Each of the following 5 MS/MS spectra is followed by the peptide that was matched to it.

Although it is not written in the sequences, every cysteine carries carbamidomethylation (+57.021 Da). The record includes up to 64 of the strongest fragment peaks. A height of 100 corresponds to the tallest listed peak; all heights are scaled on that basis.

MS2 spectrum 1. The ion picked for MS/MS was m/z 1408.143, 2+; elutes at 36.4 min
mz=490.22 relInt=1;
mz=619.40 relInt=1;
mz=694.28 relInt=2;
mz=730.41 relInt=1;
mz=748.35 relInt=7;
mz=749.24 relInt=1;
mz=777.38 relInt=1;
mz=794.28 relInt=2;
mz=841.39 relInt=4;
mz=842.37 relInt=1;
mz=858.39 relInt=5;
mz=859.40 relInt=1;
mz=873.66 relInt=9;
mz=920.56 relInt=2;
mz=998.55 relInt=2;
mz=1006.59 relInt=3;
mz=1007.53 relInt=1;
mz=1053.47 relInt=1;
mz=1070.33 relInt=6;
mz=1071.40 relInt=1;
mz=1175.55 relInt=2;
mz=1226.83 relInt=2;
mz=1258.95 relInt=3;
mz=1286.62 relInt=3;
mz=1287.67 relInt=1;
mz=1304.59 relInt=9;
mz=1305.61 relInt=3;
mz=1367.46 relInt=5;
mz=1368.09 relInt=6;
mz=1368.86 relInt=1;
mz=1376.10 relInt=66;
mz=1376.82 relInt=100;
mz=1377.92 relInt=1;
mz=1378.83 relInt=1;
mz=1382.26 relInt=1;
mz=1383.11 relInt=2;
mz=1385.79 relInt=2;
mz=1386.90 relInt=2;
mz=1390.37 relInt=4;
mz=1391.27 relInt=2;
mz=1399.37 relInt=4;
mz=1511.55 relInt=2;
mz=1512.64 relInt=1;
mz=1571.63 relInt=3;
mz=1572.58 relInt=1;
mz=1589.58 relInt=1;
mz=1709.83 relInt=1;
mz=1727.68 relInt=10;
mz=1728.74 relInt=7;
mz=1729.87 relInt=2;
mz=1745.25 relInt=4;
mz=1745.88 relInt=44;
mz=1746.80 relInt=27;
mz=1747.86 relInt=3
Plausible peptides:
1) VAELLANM[+15.9949]PDPTQDEVRGDEEEGER: 90%
Calculated monoisotopic mass: 2814.2614 Da; Observed mass: 2814.271 Da
Labelled peaks:
mz=490.22 relInt=1 assignment=?;
mz=619.40 relInt=1 assignment=?;
mz=694.28 relInt=2 assignment=?;
mz=730.41 relInt=1 assignment=?;
mz=748.35 relInt=7 assignment=y6;
mz=749.24 relInt=1 assignment=y6 isotope;
mz=777.38 relInt=1 assignment=?;
mz=794.28 relInt=2 assignment=?;
mz=841.39 relInt=4 assignment=b8-NH3;
mz=842.37 relInt=1 assignment=b8-NH3 isotope;
mz=858.39 relInt=5 assignment=b8;
mz=859.40 relInt=1 assignment=b8 isotope;
mz=873.66 relInt=9 assignment=y15++;
mz=920.56 relInt=2 assignment=?;
mz=998.55 relInt=2 assignment=?;
mz=1006.59 relInt=3 assignment=?;
mz=1007.53 relInt=1 assignment=?;
mz=1053.47 relInt=1 assignment=?;
mz=1070.33 relInt=6 assignment=b10;
mz=1071.40 relInt=1 assignment=b10 isotope;
mz=1175.55 relInt=2 assignment=?;
mz=1226.83 relInt=2 assignment=?;
mz=1258.95 relInt=3 assignment=y22++;
mz=1286.62 relInt=3 assignment=y11-H2O;
mz=1287.67 relInt=1 assignment=y11-H2O isotope;
mz=1304.59 relInt=9 assignment=y11;
mz=1305.61 relInt=3 assignment=y11 isotope;
mz=1367.46 relInt=5 assignment=?;
mz=1368.09 relInt=6 assignment=?;
mz=1368.86 relInt=1 assignment=?;
mz=1376.10 relInt=66 assignment=?;
mz=1376.82 relInt=100 assignment=?;
mz=1377.92 relInt=1 assignment=?;
mz=1378.83 relInt=1 assignment=?;
mz=1382.26 relInt=1 assignment=?;
mz=1383.11 relInt=2 assignment=?;
mz=1385.79 relInt=2 assignment=?;
mz=1386.90 relInt=2 assignment=?;
mz=1390.37 relInt=4 assignment=?;
mz=1391.27 relInt=2 assignment=?;
mz=1399.37 relInt=4 assignment=p-H2O++;
mz=1511.55 relInt=2 assignment=?;
mz=1512.64 relInt=1 assignment=?;
mz=1571.63 relInt=3 assignment=?;
mz=1572.58 relInt=1 assignment=?;
mz=1589.58 relInt=1 assignment=?;
mz=1709.83 relInt=1 assignment=?;
mz=1727.68 relInt=10 assignment=y15-H2O;
mz=1728.74 relInt=7 assignment=?;
mz=1729.87 relInt=2 assignment=?;
mz=1745.25 relInt=4 assignment=?;
mz=1745.88 relInt=44 assignment=y15;
mz=1746.80 relInt=27 assignment=y15 isotope;
mz=1747.86 relInt=3 assignment=?

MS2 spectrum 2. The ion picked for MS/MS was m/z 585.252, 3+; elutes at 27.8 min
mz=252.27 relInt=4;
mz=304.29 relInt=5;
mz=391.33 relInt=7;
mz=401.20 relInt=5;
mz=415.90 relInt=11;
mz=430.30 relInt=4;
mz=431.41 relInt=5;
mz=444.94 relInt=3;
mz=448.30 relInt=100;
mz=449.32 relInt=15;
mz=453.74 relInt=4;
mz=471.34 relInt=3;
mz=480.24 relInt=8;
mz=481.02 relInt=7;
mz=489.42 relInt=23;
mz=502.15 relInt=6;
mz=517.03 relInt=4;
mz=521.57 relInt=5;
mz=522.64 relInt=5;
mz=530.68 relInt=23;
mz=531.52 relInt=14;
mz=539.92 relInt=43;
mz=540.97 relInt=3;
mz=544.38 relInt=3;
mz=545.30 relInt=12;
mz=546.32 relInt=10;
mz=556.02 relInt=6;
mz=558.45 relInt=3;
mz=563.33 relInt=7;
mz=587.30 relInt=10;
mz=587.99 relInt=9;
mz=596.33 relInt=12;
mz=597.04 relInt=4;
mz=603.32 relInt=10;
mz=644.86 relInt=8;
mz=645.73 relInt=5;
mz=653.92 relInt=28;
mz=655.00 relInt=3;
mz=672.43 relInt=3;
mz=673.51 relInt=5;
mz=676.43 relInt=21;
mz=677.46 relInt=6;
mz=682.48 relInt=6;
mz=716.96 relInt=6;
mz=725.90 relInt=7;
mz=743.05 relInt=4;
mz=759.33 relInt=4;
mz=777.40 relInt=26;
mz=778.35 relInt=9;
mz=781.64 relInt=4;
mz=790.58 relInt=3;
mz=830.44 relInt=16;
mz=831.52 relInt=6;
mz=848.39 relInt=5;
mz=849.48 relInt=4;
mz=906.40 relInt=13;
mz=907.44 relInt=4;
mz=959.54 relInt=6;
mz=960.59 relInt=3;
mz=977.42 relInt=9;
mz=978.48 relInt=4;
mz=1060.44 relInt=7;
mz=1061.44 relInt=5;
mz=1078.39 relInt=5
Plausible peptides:
1) [+42.0106]-ASTADGDMGETLEQMR: 90%
Calculated monoisotopic mass: 1752.7295 Da; Observed mass: 1752.734 Da
Labelled peaks:
mz=252.27 relInt=4 assignment=?;
mz=304.29 relInt=5 assignment=?;
mz=391.33 relInt=7 assignment=?;
mz=401.20 relInt=5 assignment=?;
mz=415.90 relInt=11 assignment=b9-H2O++;
mz=430.30 relInt=4 assignment=?;
mz=431.41 relInt=5 assignment=?;
mz=444.94 relInt=3 assignment=?;
mz=448.30 relInt=100 assignment=?;
mz=449.32 relInt=15 assignment=?;
mz=453.74 relInt=4 assignment=y7++;
mz=471.34 relInt=3 assignment=?;
mz=480.24 relInt=8 assignment=b10-H2O++;
mz=481.02 relInt=7 assignment=?;
mz=489.42 relInt=23 assignment=b10++;
mz=502.15 relInt=6 assignment=?;
mz=517.03 relInt=4 assignment=?;
mz=521.57 relInt=5 assignment=?;
mz=522.64 relInt=5 assignment=?;
mz=530.68 relInt=23 assignment=b11-H2O++;
mz=531.52 relInt=14 assignment=?;
mz=539.92 relInt=43 assignment=b11++;
mz=540.97 relInt=3 assignment=?;
mz=544.38 relInt=3 assignment=?;
mz=545.30 relInt=12 assignment=b6;
mz=546.32 relInt=10 assignment=?;
mz=556.02 relInt=6 assignment=?;
mz=558.45 relInt=3 assignment=?;
mz=563.33 relInt=7 assignment=y4;
mz=587.30 relInt=10 assignment=b12-H2O++;
mz=587.99 relInt=9 assignment=?;
mz=596.33 relInt=12 assignment=b12++ or y10-H2O++;
mz=597.04 relInt=4 assignment=?;
mz=603.32 relInt=10 assignment=?;
mz=644.86 relInt=8 assignment=?;
mz=645.73 relInt=5 assignment=?;
mz=653.92 relInt=28 assignment=?;
mz=655.00 relInt=3 assignment=?;
mz=672.43 relInt=3 assignment=?;
mz=673.51 relInt=5 assignment=?;
mz=676.43 relInt=21 assignment=y5;
mz=677.46 relInt=6 assignment=y5 isotope;
mz=682.48 relInt=6 assignment=?;
mz=716.96 relInt=6 assignment=?;
mz=725.90 relInt=7 assignment=?;
mz=743.05 relInt=4 assignment=?;
mz=759.33 relInt=4 assignment=?;
mz=777.40 relInt=26 assignment=y6 or y14++;
mz=778.35 relInt=9 assignment=?;
mz=781.64 relInt=4 assignment=?;
mz=790.58 relInt=3 assignment=?;
mz=830.44 relInt=16 assignment=b9-H2O;
mz=831.52 relInt=6 assignment=b9-H2O isotope;
mz=848.39 relInt=5 assignment=b9;
mz=849.48 relInt=4 assignment=?;
mz=906.40 relInt=13 assignment=y7;
mz=907.44 relInt=4 assignment=y7 isotope;
mz=959.54 relInt=6 assignment=?;
mz=960.59 relInt=3 assignment=?;
mz=977.42 relInt=9 assignment=b10;
mz=978.48 relInt=4 assignment=b10 isotope;
mz=1060.44 relInt=7 assignment=b11-H2O;
mz=1061.44 relInt=5 assignment=b11-H2O isotope;
mz=1078.39 relInt=5 assignment=b11

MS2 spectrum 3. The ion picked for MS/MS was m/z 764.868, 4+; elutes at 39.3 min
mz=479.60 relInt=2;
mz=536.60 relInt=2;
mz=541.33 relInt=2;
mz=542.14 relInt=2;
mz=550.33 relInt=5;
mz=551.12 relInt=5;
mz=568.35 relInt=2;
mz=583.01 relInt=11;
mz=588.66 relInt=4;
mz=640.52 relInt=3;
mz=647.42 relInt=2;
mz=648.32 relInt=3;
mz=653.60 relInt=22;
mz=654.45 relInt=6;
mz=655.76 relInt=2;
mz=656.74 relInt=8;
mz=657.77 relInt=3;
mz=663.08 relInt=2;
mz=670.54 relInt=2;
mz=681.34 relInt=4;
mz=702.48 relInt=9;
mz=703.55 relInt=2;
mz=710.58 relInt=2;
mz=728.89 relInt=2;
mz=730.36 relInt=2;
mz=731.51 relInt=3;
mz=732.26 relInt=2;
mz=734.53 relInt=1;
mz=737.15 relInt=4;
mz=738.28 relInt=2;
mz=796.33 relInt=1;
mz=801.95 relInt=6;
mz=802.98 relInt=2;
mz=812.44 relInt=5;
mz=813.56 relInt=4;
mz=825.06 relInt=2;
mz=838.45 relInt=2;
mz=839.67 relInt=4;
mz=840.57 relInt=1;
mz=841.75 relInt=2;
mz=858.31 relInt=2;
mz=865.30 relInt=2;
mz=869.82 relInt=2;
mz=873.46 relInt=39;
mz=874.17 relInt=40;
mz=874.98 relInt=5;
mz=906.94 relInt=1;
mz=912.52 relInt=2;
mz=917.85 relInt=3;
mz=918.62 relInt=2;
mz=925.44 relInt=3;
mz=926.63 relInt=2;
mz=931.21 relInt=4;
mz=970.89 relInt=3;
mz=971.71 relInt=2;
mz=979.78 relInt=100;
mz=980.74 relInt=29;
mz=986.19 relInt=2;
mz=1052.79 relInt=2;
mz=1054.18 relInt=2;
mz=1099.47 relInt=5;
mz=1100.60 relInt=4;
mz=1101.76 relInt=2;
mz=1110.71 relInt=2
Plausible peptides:
1) IKVAELLANM[+15.9949]PDPTQDEVRGDEEEGER: 99%
Calculated monoisotopic mass: 3055.4404 Da; Observed mass: 3055.443 Da
Labelled peaks:
mz=479.60 relInt=2 assignment=?;
mz=536.60 relInt=2 assignment=?;
mz=541.33 relInt=2 assignment=?;
mz=542.14 relInt=2 assignment=?;
mz=550.33 relInt=5 assignment=?;
mz=551.12 relInt=5 assignment=?;
mz=568.35 relInt=2 assignment=?;
mz=583.01 relInt=11 assignment=y15+++;
mz=588.66 relInt=4 assignment=?;
mz=640.52 relInt=3 assignment=?;
mz=647.42 relInt=2 assignment=?;
mz=648.32 relInt=3 assignment=?;
mz=653.60 relInt=22 assignment=y17+++;
mz=654.45 relInt=6 assignment=?;
mz=655.76 relInt=2 assignment=?;
mz=656.74 relInt=8 assignment=b12++;
mz=657.77 relInt=3 assignment=?;
mz=663.08 relInt=2 assignment=?;
mz=670.54 relInt=2 assignment=?;
mz=681.34 relInt=4 assignment=?;
mz=702.48 relInt=9 assignment=y18+++;
mz=703.55 relInt=2 assignment=?;
mz=710.58 relInt=2 assignment=?;
mz=728.89 relInt=2 assignment=?;
mz=730.36 relInt=2 assignment=?;
mz=731.51 relInt=3 assignment=?;
mz=732.26 relInt=2 assignment=?;
mz=734.53 relInt=1 assignment=?;
mz=737.15 relInt=4 assignment=?;
mz=738.28 relInt=2 assignment=?;
mz=796.33 relInt=1 assignment=?;
mz=801.95 relInt=6 assignment=?;
mz=802.98 relInt=2 assignment=?;
mz=812.44 relInt=5 assignment=?;
mz=813.56 relInt=4 assignment=?;
mz=825.06 relInt=2 assignment=y14++;
mz=838.45 relInt=2 assignment=b8;
mz=839.67 relInt=4 assignment=?;
mz=840.57 relInt=1 assignment=?;
mz=841.75 relInt=2 assignment=?;
mz=858.31 relInt=2 assignment=?;
mz=865.30 relInt=2 assignment=?;
mz=869.82 relInt=2 assignment=?;
mz=873.46 relInt=39 assignment=y15++;
mz=874.17 relInt=40 assignment=?;
mz=874.98 relInt=5 assignment=?;
mz=906.94 relInt=1 assignment=?;
mz=912.52 relInt=2 assignment=?;
mz=917.85 relInt=3 assignment=?;
mz=918.62 relInt=2 assignment=?;
mz=925.44 relInt=3 assignment=?;
mz=926.63 relInt=2 assignment=?;
mz=931.21 relInt=4 assignment=?;
mz=970.89 relInt=3 assignment=?;
mz=971.71 relInt=2 assignment=?;
mz=979.78 relInt=100 assignment=y17++;
mz=980.74 relInt=29 assignment=?;
mz=986.19 relInt=2 assignment=?;
mz=1052.79 relInt=2 assignment=?;
mz=1054.18 relInt=2 assignment=?;
mz=1099.47 relInt=5 assignment=b10;
mz=1100.60 relInt=4 assignment=b10 isotope;
mz=1101.76 relInt=2 assignment=?;
mz=1110.71 relInt=2 assignment=?

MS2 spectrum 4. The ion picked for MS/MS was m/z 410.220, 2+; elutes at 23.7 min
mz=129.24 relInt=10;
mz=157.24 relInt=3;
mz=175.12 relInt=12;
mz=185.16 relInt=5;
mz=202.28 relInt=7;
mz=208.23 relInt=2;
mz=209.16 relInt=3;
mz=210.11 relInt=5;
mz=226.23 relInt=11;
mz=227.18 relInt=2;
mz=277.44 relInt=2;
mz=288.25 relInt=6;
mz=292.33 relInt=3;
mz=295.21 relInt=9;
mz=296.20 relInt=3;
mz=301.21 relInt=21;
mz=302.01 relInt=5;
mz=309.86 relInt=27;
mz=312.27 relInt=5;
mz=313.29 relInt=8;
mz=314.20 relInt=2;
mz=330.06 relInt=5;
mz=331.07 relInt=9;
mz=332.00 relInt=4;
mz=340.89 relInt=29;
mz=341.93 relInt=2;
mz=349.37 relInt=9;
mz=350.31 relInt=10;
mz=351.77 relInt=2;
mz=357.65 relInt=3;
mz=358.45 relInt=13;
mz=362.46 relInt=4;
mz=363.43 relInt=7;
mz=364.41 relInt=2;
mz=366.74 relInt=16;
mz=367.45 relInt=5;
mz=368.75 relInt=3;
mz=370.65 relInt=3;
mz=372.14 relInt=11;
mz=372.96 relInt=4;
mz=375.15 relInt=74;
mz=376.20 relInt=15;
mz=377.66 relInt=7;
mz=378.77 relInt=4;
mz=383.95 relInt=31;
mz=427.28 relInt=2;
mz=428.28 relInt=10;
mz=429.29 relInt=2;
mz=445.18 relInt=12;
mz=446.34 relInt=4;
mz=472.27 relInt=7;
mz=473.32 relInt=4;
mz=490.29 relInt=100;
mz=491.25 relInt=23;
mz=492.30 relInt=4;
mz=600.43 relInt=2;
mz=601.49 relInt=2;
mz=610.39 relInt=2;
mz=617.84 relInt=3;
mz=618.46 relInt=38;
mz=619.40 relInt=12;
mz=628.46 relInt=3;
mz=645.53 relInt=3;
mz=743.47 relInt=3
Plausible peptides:
1) SNKDSLR: 99%
Calculated monoisotopic mass: 818.4246 Da; Observed mass: 818.425 Da
Labelled peaks:
mz=129.24 relInt=10 assignment=?;
mz=157.24 relInt=3 assignment=?;
mz=175.12 relInt=12 assignment=y1;
mz=185.16 relInt=5 assignment=b2-NH3;
mz=202.28 relInt=7 assignment=?;
mz=208.23 relInt=2 assignment=?;
mz=209.16 relInt=3 assignment=?;
mz=210.11 relInt=5 assignment=?;
mz=226.23 relInt=11 assignment=?;
mz=227.18 relInt=2 assignment=?;
mz=277.44 relInt=2 assignment=?;
mz=288.25 relInt=6 assignment=y2;
mz=292.33 relInt=3 assignment=?;
mz=295.21 relInt=9 assignment=?;
mz=296.20 relInt=3 assignment=?;
mz=301.21 relInt=21 assignment=?;
mz=302.01 relInt=5 assignment=?;
mz=309.86 relInt=27 assignment=y5++;
mz=312.27 relInt=5 assignment=b3-H2O;
mz=313.29 relInt=8 assignment=b3-NH3;
mz=314.20 relInt=2 assignment=?;
mz=330.06 relInt=5 assignment=b3;
mz=331.07 relInt=9 assignment=?;
mz=332.00 relInt=4 assignment=?;
mz=340.89 relInt=29 assignment=?;
mz=341.93 relInt=2 assignment=?;
mz=349.37 relInt=9 assignment=?;
mz=350.31 relInt=10 assignment=?;
mz=351.77 relInt=2 assignment=?;
mz=357.65 relInt=3 assignment=?;
mz=358.45 relInt=13 assignment=?;
mz=362.46 relInt=4 assignment=?;
mz=363.43 relInt=7 assignment=?;
mz=364.41 relInt=2 assignment=?;
mz=366.74 relInt=16 assignment=y6++;
mz=367.45 relInt=5 assignment=?;
mz=368.75 relInt=3 assignment=?;
mz=370.65 relInt=3 assignment=?;
mz=372.14 relInt=11 assignment=?;
mz=372.96 relInt=4 assignment=?;
mz=375.15 relInt=74 assignment=y3;
mz=376.20 relInt=15 assignment=y3 isotope;
mz=377.66 relInt=7 assignment=?;
mz=378.77 relInt=4 assignment=?;
mz=383.95 relInt=31 assignment=?;
mz=427.28 relInt=2 assignment=b4-H2O;
mz=428.28 relInt=10 assignment=b4-NH3;
mz=429.29 relInt=2 assignment=b4-NH3 isotope;
mz=445.18 relInt=12 assignment=b4;
mz=446.34 relInt=4 assignment=b4 isotope;
mz=472.27 relInt=7 assignment=y4-H2O;
mz=473.32 relInt=4 assignment=?;
mz=490.29 relInt=100 assignment=y4;
mz=491.25 relInt=23 assignment=y4 isotope;
mz=492.30 relInt=4 assignment=?;
mz=600.43 relInt=2 assignment=y5-H2O;
mz=601.49 relInt=2 assignment=?;
mz=610.39 relInt=2 assignment=?;
mz=617.84 relInt=3 assignment=?;
mz=618.46 relInt=38 assignment=y5;
mz=619.40 relInt=12 assignment=y5 isotope;
mz=628.46 relInt=3 assignment=?;
mz=645.53 relInt=3 assignment=?;
mz=743.47 relInt=3 assignment=?

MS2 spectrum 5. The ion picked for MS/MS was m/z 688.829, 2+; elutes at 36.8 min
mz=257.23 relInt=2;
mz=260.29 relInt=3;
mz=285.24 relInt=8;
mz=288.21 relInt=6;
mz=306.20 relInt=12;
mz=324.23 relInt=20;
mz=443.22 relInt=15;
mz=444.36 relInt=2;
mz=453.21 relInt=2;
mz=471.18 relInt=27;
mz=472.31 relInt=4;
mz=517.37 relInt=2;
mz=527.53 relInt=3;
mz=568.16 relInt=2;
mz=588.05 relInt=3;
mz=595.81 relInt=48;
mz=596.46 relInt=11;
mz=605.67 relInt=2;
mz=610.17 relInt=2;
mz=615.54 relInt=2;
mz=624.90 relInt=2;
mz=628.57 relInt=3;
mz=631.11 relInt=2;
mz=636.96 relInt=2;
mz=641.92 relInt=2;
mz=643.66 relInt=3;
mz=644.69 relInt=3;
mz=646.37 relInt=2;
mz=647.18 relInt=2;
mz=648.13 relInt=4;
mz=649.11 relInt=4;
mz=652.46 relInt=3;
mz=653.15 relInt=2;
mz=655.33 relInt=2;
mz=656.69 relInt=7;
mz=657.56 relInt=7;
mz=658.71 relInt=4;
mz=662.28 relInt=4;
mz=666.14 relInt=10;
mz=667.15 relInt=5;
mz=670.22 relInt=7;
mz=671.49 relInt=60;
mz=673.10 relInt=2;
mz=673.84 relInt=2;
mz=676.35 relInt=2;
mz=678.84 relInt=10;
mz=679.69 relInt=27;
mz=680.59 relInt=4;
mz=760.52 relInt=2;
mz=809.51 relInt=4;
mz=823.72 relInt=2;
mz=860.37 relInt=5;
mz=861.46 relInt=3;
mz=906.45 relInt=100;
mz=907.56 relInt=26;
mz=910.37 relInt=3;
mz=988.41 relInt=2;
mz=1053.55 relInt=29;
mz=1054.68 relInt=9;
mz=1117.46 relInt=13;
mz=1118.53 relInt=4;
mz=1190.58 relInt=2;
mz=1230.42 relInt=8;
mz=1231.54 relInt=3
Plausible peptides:
1) GEHFPYEQEIK: 99%
Calculated monoisotopic mass: 1375.6408 Da; Observed mass: 1375.643 Da
Labelled peaks:
mz=257.23 relInt=2 assignment=?;
mz=260.29 relInt=3 assignment=y2;
mz=285.24 relInt=8 assignment=?;
mz=288.21 relInt=6 assignment=?;
mz=306.20 relInt=12 assignment=b3-H2O;
mz=324.23 relInt=20 assignment=b3;
mz=443.22 relInt=15 assignment=a4;
mz=444.36 relInt=2 assignment=?;
mz=453.21 relInt=2 assignment=b4-H2O;
mz=471.18 relInt=27 assignment=b4;
mz=472.31 relInt=4 assignment=b4 isotope;
mz=517.37 relInt=2 assignment=y4;
mz=527.53 relInt=3 assignment=?;
mz=568.16 relInt=2 assignment=b5;
mz=588.05 relInt=3 assignment=?;
mz=595.81 relInt=48 assignment=y9++;
mz=596.46 relInt=11 assignment=?;
mz=605.67 relInt=2 assignment=?;
mz=610.17 relInt=2 assignment=?;
mz=615.54 relInt=2 assignment=?;
mz=624.90 relInt=2 assignment=?;
mz=628.57 relInt=3 assignment=?;
mz=631.11 relInt=2 assignment=?;
mz=636.96 relInt=2 assignment=?;
mz=641.92 relInt=2 assignment=?;
mz=643.66 relInt=3 assignment=?;
mz=644.69 relInt=3 assignment=?;
mz=646.37 relInt=2 assignment=y5;
mz=647.18 relInt=2 assignment=?;
mz=648.13 relInt=4 assignment=?;
mz=649.11 relInt=4 assignment=?;
mz=652.46 relInt=3 assignment=?;
mz=653.15 relInt=2 assignment=?;
mz=655.33 relInt=2 assignment=?;
mz=656.69 relInt=7 assignment=?;
mz=657.56 relInt=7 assignment=?;
mz=658.71 relInt=4 assignment=?;
mz=662.28 relInt=4 assignment=?;
mz=666.14 relInt=10 assignment=?;
mz=667.15 relInt=5 assignment=?;
mz=670.22 relInt=7 assignment=?;
mz=671.49 relInt=60 assignment=?;
mz=673.10 relInt=2 assignment=?;
mz=673.84 relInt=2 assignment=?;
mz=676.35 relInt=2 assignment=?;
mz=678.84 relInt=10 assignment=?;
mz=679.69 relInt=27 assignment=p-H2O++;
mz=680.59 relInt=4 assignment=?;
mz=760.52 relInt=2 assignment=?;
mz=809.51 relInt=4 assignment=y6;
mz=823.72 relInt=2 assignment=?;
mz=860.37 relInt=5 assignment=b7;
mz=861.46 relInt=3 assignment=b7 isotope;
mz=906.45 relInt=100 assignment=y7;
mz=907.56 relInt=26 assignment=y7 isotope;
mz=910.37 relInt=3 assignment=?;
mz=988.41 relInt=2 assignment=b8;
mz=1053.55 relInt=29 assignment=y8;
mz=1054.68 relInt=9 assignment=y8 isotope;
mz=1117.46 relInt=13 assignment=b9;
mz=1118.53 relInt=4 assignment=b9 isotope;
mz=1190.58 relInt=2 assignment=?;
mz=1230.42 relInt=8 assignment=b10;
mz=1231.54 relInt=3 assignment=b10 isotope

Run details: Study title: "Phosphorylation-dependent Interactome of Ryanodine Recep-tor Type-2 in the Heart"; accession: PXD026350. In terms of species, the sample is from Mus musculus. Recorded for this sample: material: heart ventricle lysate; treatment: anti-RyR2 antibody. Proteolysis was carried out with trypsin. Instrument: LTQ Orbitrap Discovery; fragmentation: CID. The fragment scans are low resolution (about ±0.5 m/z).